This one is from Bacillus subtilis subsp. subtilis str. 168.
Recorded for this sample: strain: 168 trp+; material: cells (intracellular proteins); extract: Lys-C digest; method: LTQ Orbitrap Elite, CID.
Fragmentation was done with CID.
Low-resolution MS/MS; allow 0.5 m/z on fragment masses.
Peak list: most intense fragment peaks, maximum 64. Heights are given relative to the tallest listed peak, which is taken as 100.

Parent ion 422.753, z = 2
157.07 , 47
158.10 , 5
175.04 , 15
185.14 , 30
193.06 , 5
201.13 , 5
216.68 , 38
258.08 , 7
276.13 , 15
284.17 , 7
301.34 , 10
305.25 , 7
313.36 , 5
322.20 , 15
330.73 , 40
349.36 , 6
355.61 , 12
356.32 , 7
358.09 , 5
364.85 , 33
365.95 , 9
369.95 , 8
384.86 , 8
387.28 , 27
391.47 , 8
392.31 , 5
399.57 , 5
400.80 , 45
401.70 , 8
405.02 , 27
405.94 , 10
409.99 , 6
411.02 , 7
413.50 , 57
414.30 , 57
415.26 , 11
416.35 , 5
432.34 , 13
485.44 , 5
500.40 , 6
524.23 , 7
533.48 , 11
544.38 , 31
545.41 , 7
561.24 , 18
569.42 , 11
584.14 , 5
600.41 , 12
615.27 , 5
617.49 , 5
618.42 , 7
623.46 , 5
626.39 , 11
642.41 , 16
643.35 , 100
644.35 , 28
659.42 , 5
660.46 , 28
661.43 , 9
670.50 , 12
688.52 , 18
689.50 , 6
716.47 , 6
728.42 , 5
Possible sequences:
1) AIVERTR: 99%
Chemical formula: C35H65N13O11
Calculated monoisotopic mass: 843.4926 Da
Intensity explained: 29%
Bond coverage: 6 of 6
Species: Bacillus subtilis
Measured neutral mass: 843.491 Da
Residues the ladder does not order: none
Assignments: a2 at 157.07, y1 at 175.04, b2 at 185.14, y2 at 276.13, b3 at 284.17, y5++ at 330.73, y6++ at 387.28, y3 at 432.34, y4 at 561.24, b5 at 569.42, y5-H2O or a6 at 642.41, y5 at 660.46, y5 M+1 at 661.43, b6 at 670.50